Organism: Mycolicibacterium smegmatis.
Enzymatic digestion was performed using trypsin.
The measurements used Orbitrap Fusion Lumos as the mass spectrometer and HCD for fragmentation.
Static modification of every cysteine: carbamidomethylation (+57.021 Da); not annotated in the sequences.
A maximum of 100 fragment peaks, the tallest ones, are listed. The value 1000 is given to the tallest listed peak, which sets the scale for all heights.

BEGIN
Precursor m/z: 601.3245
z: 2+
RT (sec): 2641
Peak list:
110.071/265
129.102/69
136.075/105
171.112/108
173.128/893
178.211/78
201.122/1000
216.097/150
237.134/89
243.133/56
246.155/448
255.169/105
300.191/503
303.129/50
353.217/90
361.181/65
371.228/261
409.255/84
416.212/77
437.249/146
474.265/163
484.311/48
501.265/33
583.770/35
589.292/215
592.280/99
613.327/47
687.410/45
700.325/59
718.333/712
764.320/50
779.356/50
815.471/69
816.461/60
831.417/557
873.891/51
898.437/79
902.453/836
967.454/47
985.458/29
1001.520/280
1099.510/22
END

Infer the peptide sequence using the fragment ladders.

A precursor at m/z 601.3245 with charge 2+ means a neutral mass of 1200.634 Da.

Reading the y ions from the C-terminus, with water plus a proton (19.018) as the start:
y2 246.155: +227.137 = a gap that could be A + R, or L/I + N, or Q + V
y3 361.181: +115.026 = D
y4 474.265: +113.084 = L/I
y5 589.292: +115.027 = D
y6 718.333: +129.041 = E
y7 831.417: +113.084 = L/I
y8 902.453: +71.036 = A
y9 1001.520: +99.067 = V
How far from the last y ion to MH+? 200.12 = a gap that could be L/I + S, or T + V

The b-ion series, read from the N-terminus, with a start of 1.007 (one proton):
b2 201.122: +200.115 = a gap that could be L/I + S, or T + V
b3 300.191: +99.069 = V
b4 371.228: +71.037 = A
b5 484.311: +113.083 = L/I

So far the sequence reads <200.115>VALEDLD<227.137>, with masses in place of the unread parts. Mass does not tell L from I, so L stands for either.

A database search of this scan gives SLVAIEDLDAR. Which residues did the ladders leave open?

SL accounts for the 200.115 gap (calc. 200.116).
AR accounts for the 227.137 gap (calc. 227.138).
Calculated mass 1200.635 Da; observed 1200.634 Da.

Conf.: high, 99%
Fragment annotation:
246.155	y2
361.181	y3
474.265	y4
589.292	y5
718.333	y6
831.417	y7
416.212	y7²⁺
902.453	y8
1001.520	y9
501.265	y9²⁺
201.122	b2
300.191	b3
371.228	b4
484.311	b5
700.325	y6-H2O
353.217	b4-H2O
173.128	a2
171.112	internal VA
243.133	internal IE